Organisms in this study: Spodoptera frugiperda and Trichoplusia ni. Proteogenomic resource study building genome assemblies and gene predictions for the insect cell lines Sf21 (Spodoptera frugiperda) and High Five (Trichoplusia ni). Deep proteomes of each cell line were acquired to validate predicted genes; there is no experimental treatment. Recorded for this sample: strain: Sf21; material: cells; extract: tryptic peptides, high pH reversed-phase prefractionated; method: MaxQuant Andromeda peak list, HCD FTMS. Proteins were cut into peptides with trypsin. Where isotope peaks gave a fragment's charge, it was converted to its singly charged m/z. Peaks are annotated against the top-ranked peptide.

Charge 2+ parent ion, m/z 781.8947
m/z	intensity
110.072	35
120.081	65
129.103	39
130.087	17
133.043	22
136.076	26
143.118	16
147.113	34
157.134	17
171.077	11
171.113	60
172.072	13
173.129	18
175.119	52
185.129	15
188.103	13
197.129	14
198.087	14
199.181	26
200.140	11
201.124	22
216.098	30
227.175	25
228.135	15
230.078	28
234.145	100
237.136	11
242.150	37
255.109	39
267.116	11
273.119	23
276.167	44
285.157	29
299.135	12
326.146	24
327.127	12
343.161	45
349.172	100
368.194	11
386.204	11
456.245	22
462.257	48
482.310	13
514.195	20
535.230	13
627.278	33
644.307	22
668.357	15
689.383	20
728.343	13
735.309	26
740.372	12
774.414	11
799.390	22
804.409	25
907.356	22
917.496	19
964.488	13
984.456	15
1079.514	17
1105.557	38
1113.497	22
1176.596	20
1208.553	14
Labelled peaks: 143.12 -> a2, 171.11 -> b2, 175.12 -> y1, 242.15 -> b3, 276.17 -> y2, 774.41 -> y7, 964.49 -> y8, 1079.51 -> y9, 1208.55 -> y10
Sequence: VAALEDW(kyn)AVNVDTR
Certainty: fairly high, 90%
PTMs: oxidation to kynurenine on W7
Formula: C67H107N19O24
Monoisotopic mass: 1561.7736 Da
Precursor mass error: +0.8 ppm
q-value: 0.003
Neutral mass: 1561.775 Da
Stretches of unproven order: V1-A2, A8-D12
Likely also present: IGNTAGMIDNIIDSK, 2+, precursor 781.40. Ions: 147.11 -> y1, 234.15 -> y2, 285.16 -> b3, 349.17 -> y3, 386.20 -> b4, 462.26 -> y4, 689.38 -> y6, 804.41 -> y7, 917.50 -> y8, 1105.56 -> y10, 1176.60 -> y11